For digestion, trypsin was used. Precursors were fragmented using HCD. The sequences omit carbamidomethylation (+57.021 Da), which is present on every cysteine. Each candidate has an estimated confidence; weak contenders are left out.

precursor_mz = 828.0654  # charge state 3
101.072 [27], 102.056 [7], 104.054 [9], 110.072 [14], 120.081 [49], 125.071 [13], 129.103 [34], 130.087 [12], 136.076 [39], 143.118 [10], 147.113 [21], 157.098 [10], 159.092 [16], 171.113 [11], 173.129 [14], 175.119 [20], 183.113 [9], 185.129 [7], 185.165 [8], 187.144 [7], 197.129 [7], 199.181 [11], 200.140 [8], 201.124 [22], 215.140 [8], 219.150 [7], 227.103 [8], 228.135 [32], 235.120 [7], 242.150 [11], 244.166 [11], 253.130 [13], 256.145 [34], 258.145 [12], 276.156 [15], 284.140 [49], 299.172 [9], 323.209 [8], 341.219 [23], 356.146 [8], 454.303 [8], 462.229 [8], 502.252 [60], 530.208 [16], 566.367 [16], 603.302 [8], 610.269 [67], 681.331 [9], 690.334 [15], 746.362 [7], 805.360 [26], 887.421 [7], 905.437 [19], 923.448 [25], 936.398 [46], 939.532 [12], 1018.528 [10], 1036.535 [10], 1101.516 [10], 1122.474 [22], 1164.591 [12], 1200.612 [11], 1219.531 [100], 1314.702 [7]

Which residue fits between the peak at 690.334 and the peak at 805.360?
The separation is 115.026, consistent with aspartate (D) at residue mass 115.027.

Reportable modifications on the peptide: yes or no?
Nope.

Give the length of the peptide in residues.
Peptide length = 23 residues.

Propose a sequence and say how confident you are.
LSLGTGSSYGLQVPWMDSTPEEK
Estimated confidence: 99%

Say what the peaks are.
101.072,imm. Q
102.056,imm. E
104.054,imm. M
129.103,y1-H2O+
130.087,y1-NH3+
136.076,imm. Y
143.118,internal-LG-CO
147.113,y1+
159.092,imm. W
171.113,internal-LG
173.129,a2+
183.113,b2-H2O+
197.129,internal-VP
200.140,internal-QV-CO
201.124,b2+
227.103,internal-PE
228.135,internal-QV
242.150,internal-LQ
256.145,internal-PW-CO
258.145,y2-H2O+
276.156,y2+
284.140,internal-PW
299.172,internal-GLQ
341.219,internal-LQV
356.146,internal-PEE
502.252,y4+
530.208,internal-PWMD
603.302,y5+
610.269,y10++
690.334,y6+
805.360,y7+
905.437,b10-H2O+
923.448,b10+
936.398,y8+
1018.528,b11-H2O+
1036.535,b11+
1122.474,y9+
1164.591,b12+
1219.531,y10+